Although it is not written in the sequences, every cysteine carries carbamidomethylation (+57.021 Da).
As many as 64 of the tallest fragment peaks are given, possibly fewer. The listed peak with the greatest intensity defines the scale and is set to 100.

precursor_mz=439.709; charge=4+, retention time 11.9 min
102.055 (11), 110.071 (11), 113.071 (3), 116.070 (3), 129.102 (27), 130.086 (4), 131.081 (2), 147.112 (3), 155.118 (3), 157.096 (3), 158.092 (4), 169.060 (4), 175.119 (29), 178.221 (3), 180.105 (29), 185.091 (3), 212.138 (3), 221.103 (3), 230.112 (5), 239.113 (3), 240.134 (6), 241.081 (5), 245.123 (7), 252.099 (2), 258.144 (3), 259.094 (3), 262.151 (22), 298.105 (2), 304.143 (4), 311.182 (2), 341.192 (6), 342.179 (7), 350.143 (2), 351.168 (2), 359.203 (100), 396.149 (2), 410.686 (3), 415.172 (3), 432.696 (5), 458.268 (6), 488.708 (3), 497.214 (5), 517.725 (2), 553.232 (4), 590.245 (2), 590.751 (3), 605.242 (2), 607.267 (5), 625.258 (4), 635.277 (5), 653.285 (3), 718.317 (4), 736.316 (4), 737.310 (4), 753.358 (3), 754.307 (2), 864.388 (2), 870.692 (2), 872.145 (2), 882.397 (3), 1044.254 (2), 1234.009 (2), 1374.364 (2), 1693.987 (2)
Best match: EKEEHTQEEGTVPSR
Match confidence: firm, 99%
Formula: C71H114N22O30
Calculated mass: 1754.8071 Da
Share of listed intensity explained: 71%
Backbone bonds with an ion: 7 of 14
Neutral mass: 1754.807 Da
Peak assignments: y1+ at 175.119 | y2+ at 262.151 | y3+ at 359.203 | y3++ at 180.105 | y4+ at 458.268 | b2+ at 258.144 | b5+ at 653.285 | b7+ at 882.397 | y1-NH3+ at 158.092 | y2-NH3+ at 245.123 | y3-H2O+ at 341.192 | y3-NH3+ at 342.179 | b2-H2O+ at 240.134 | b3-H2O++ at 185.091 | b5-H2O+ at 635.277 | b6-H2O+ at 736.316 | b6-NH3+ at 737.310 | b7-H2O+ at 864.388 | b7-H2O++ at 432.696 | b8-H2O++ at 497.214 | b10-H2O++ at 590.245 | a1+ at 102.055 | int(HT-H2O) at 221.103 | int(TQ) at 230.112 | int(HT) at 239.113 | int(EE-H2O) at 241.081 | int(EE) at 259.094 | int(EEH) at 396.149 | H immonium at 110.071 | b10-H2O++ 13C at 590.751

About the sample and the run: Experimental condition: run type: standard. The fragmentation method was HCD. The sample consists of synthetic peptides.